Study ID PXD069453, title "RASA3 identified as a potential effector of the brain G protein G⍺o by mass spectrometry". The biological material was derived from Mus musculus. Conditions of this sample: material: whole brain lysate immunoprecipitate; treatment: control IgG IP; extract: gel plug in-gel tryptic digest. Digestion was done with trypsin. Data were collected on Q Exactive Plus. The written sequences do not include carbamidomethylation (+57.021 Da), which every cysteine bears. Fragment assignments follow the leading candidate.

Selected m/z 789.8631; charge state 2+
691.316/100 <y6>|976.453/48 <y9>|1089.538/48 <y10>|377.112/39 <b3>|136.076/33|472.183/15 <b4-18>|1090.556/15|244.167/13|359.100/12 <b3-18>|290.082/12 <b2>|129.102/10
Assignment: CESLLGLDPATCSR [high, 90%]
Calculated monoisotopic mass: 1577.7178 Da
Error: -3.9 ppm
Protein's organism: Mus musculus
Measured neutral mass: 1577.712 Da